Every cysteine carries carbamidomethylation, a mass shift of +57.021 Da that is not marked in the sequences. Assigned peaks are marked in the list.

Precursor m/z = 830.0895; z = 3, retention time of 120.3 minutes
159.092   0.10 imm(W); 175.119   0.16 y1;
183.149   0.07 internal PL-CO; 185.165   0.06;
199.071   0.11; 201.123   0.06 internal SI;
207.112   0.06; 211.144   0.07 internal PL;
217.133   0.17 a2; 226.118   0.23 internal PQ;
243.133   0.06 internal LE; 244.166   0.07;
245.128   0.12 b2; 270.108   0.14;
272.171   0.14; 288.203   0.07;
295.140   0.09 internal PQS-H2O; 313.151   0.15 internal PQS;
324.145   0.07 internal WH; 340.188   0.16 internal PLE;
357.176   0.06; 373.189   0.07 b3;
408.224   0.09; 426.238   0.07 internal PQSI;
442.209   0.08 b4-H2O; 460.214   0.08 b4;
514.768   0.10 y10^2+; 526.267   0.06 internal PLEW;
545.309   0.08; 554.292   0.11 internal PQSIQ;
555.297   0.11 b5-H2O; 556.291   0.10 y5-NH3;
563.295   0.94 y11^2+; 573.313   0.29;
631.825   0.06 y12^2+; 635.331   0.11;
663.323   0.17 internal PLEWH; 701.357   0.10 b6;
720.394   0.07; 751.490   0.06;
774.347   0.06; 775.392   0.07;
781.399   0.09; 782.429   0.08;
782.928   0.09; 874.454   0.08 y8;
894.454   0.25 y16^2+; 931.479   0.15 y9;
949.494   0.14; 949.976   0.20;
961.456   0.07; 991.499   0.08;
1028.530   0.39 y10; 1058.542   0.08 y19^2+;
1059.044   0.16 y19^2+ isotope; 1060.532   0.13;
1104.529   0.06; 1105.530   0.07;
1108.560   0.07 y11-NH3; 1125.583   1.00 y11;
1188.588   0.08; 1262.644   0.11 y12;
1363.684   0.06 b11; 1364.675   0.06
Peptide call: FPQSIQPLEWHPPGPGFPPGFR (confidence 99%)
PTMs: none; Precursor error: -0.8 ppm; Cleavages seen: 10 of 21; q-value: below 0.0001; Source protein: Oxidoreductase, FAD-binding protein (SPOA0208, Q5LL21); Residues: 496-517; Protein's organism: Ruegeria pomeroyi; Measured neutral mass: 2487.247 Da

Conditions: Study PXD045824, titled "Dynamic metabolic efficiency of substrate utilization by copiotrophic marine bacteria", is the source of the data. Species listed for the study: Alteromonas macleodii and Ruegeria pomeroyi DSS-3. The proteins had been digested by trypsin. The peptides were measured on Orbitrap Fusion.